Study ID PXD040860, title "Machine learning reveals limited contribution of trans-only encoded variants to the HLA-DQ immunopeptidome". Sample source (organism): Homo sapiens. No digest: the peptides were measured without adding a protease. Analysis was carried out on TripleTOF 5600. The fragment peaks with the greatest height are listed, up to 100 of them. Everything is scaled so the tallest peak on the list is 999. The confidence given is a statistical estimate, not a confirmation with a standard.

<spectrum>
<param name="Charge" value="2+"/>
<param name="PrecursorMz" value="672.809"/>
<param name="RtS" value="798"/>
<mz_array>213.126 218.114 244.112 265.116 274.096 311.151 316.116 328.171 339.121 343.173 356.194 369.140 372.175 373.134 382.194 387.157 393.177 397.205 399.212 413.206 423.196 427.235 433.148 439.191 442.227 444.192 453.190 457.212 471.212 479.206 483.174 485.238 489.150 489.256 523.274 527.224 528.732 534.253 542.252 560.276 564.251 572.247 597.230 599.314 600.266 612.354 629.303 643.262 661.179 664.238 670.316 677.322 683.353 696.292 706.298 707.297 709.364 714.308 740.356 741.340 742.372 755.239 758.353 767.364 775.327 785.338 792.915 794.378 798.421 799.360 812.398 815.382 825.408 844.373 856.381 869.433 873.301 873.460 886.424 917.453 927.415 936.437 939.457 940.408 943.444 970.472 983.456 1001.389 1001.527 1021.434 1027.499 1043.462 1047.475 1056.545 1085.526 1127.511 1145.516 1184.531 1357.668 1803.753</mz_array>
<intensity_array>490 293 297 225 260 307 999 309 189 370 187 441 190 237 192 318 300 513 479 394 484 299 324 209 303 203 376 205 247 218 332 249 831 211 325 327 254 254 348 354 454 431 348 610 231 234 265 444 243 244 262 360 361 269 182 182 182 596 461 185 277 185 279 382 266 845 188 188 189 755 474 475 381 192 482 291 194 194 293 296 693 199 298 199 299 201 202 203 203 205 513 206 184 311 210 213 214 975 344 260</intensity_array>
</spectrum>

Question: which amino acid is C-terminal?
A (alanine).

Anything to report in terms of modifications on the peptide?
None to report.

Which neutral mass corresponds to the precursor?
1343.603 Da, calculated as (m/z − 1.00728) × 2.

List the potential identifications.
* DEAAGGAAAAAAEAGAA (99%)

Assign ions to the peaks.
218.11 is y3, 316.12 is b3, 369.14 is b4-H2O, 387.16 is b4, 444.19 is b5, 471.21 is y6-H2O, 483.17 is b6-H2O, 542.25 is y7-H2O, 560.28 is y7, 572.25 is b7, 643.26 is b8, 696.29 is b9-H2O, 714.31 is b9, 767.36 is b10-H2O, 785.34 is b10, 856.38 is b11, 927.42 is b12, 1127.51 is b14, 1184.53 is b15

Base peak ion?
m/z 316.116 is assigned as b3, that is, the first 3 residues (DEA), charge 1+.

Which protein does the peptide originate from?
Myristoylated alanine-rich C-kinase substrate (MARCKS, P29966), residues 194 to 210.